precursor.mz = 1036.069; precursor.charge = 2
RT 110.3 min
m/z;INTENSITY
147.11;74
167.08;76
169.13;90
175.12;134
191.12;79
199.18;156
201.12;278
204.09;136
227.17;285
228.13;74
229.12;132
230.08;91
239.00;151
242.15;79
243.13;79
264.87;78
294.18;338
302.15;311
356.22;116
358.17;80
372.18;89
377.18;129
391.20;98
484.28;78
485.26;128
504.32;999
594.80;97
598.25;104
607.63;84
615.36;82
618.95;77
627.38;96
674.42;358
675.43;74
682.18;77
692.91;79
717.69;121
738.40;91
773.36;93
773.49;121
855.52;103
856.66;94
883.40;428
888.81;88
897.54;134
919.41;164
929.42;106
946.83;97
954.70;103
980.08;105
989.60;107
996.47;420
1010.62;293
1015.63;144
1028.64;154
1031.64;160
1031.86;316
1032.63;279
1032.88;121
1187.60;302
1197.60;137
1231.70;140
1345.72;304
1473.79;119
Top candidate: ILEELQNDETIVGLPIFK
Certainty: almost certain, 99%
Elemental formula: C95H155N21O30
Monoisotopic mass: 2070.1249 Da
Protein match: Intraflagellar transport protein 56 (GL50803_0016375, A8BS40)
Neutral mass: 2070.123 Da
Peak labels:
  147.11 y1
  199.18 a2
  227.17 b2
  294.18 y2
  356.22 b3
  485.26 b4
  504.32 y4
  674.42 y6
  773.49 y7
  1231.70 y11
  1345.72 y12
  1473.79 y13

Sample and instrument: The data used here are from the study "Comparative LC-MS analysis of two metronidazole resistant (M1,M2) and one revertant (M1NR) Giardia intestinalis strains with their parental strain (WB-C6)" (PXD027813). The material is from Giardia lamblia ATCC 50803. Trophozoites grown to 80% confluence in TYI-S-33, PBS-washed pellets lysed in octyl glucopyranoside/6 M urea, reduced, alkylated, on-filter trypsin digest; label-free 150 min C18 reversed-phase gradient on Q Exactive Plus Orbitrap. Conditions of this sample: material: trophozoite cells; medium: TYI-S-33; strain: WB-C6; genotype: parental, metronidazole sensitive. The peptides result from digestion with trypsin. Measured on Q Exactive Plus (HCD).